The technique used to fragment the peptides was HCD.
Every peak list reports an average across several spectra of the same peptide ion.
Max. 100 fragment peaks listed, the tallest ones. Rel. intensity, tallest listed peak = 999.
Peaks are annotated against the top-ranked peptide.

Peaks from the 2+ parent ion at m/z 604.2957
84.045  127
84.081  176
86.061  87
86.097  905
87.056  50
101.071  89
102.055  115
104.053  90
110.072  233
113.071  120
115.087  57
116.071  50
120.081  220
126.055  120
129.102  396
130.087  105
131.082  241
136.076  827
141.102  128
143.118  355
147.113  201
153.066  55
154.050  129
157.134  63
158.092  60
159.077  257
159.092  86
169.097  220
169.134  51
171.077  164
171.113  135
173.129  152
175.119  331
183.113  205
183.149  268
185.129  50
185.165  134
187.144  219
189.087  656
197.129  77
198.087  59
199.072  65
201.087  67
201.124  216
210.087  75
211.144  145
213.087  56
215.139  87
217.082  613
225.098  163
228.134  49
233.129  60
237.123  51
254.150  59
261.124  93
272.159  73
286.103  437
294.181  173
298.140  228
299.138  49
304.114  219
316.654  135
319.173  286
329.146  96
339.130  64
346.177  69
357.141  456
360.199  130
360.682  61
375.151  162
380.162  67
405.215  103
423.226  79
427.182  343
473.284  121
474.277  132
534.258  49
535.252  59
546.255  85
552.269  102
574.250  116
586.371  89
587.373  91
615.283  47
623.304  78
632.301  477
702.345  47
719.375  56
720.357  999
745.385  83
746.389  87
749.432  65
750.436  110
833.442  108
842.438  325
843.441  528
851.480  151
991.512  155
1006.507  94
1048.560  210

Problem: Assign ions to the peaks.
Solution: 147.113 [y1], 294.181 [y2], 423.226 [y3], 552.269 [y4], 623.304 [y5], 720.357 [y6], 360.682 [y6²⁺], 833.442 [y7], 991.512 [y9], 217.082 [b2], 304.114 [b3], 375.151 [b4], 129.102 [y1-H2O], 130.087 [y1-NH3], 405.215 [y3-H2O], 534.258 [y4-H2O], 702.345 [y6-H2O], 199.072 [b2-H2O], 286.103 [b3-H2O], 357.141 [b4-H2O], 189.087 [a2], 254.150 [int(SAI-H2O)], 272.159 [int(SAI)], 298.140 [int(PAE)], 427.182 [int(PAEQ[Deamidated])], 574.250 [int(PAEQ[Deamidated]F)], 84.045 [immonium E-H2O], 84.081 [immonium K-NH3], 86.097 [immonium L/I], 102.055 [immonium E], 120.081 [immonium F]

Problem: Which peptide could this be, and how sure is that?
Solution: SESAIPAEQ[Deamidated]FK
Certainty: 99%
Close rivals: none found

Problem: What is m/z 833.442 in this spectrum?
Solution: The m/z 833.442 peak is y7, meaning the last 7 residues (IPAEQFK), charge 1+.

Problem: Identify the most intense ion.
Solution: m/z 720.357 corresponds to y6, i.e. the last 6 residues (PAEQFK), charge 1+.